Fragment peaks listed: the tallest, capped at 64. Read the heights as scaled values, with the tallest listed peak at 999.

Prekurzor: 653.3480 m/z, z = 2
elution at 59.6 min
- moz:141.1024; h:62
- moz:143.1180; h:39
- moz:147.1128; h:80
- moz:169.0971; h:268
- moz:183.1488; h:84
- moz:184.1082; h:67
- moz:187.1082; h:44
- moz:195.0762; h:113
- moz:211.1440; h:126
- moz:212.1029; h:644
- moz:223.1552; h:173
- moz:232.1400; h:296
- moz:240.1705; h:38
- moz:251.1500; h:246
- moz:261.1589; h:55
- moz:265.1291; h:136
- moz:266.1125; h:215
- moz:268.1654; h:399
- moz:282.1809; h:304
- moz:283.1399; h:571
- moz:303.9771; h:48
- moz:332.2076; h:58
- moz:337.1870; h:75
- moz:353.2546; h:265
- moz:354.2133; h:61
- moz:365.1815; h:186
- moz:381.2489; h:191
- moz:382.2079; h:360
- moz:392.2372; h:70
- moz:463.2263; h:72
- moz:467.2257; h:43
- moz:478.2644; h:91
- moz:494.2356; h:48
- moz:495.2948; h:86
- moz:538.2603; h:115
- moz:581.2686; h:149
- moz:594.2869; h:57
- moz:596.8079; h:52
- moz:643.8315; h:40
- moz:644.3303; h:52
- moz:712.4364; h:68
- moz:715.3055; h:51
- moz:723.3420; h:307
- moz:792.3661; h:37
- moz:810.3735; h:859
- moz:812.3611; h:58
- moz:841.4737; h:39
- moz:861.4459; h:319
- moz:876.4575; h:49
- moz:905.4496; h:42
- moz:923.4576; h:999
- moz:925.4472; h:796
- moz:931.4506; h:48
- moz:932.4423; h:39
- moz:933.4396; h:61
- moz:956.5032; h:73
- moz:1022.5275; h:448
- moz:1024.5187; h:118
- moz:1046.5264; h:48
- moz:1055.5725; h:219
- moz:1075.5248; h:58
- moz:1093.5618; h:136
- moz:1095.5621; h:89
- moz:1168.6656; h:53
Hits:
1) LPAVPLSGM(ox)YNK, very high, 99%
Modifications: oxidation on M9
Formula: C59H96N14O17S
Error: +1.2 ppm
Matched intensity: 35%
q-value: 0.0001
Protein: Ubiquitin domain-containing protein UBFD1 (UBFD1, A0AAA9TAT3)
Position in protein: 260-271
Residues whose order the peaks leave open: P5-L6, S7-Y10
Ion assignments: [(147.1128, "y1"), (261.1589, "y2"), (715.3055, "y6"), (925.4472, "y8"), (463.2263, "y8++"), (1024.5187, "y9"), (1095.5621, "y10"), (596.8079, "y11++"), (211.1440, "b2"), (282.1809, "b3"), (381.2489, "b4"), (810.3735, "y7-H2O"), (861.4459, "y8-CH4SO"), (183.1488, "a2"), (353.2546, "a4"), (268.1654, "internal PAV")]
Probable co-eluting peptide: NPAVLSAASFDGR, 2+, precursor 652.83. Ions: b2 212.1029, y2 232.1400, b3 283.1399, b4 382.2079, y4 494.2356, b5 495.2948, y5 581.2686, y7 723.3420, y9 923.4576, y10 1022.5275, y11 1093.5618

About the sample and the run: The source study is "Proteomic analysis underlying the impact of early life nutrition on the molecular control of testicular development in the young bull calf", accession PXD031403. The origin of the sample is Bos taurus. Sample conditions: material: testes parenchyma. The protease used was trypsin. How were the spectra acquired? On Q Exactive, using HCD.